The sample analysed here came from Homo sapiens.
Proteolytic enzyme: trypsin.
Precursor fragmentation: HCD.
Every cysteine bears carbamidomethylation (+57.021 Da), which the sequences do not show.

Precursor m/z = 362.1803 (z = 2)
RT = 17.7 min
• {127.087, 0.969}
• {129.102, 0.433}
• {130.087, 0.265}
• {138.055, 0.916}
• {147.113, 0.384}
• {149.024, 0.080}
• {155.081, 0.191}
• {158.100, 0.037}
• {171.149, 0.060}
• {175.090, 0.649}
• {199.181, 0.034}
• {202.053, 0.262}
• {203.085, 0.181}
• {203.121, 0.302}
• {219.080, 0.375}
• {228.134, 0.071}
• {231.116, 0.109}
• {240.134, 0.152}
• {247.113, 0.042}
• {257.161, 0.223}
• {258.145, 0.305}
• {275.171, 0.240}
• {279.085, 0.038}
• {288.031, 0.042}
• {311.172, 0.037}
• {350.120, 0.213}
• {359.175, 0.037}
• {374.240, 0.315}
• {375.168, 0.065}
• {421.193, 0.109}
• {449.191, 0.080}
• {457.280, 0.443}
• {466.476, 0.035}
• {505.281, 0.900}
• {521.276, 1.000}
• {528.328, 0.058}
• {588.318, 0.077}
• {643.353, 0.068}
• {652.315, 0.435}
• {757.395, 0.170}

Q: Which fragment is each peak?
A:
y1-H2O+	129.102
y1-NH3+	130.087
y1+	147.113
b2-CH4SO+	155.081
b2+	219.080
y2-H2O+	257.161
y2-NH3+	258.145
y2+	275.171
b3+	350.120
int. MVQ	359.175
y3+	374.240
a4+	421.193
b4+	449.191
y4+	505.281
y5-CH4SO+	588.318
y5+	652.315

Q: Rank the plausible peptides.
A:
#1 AM(ox)MVQK, probability 0.90
#2 AMM(ox)VQK, probability 0.10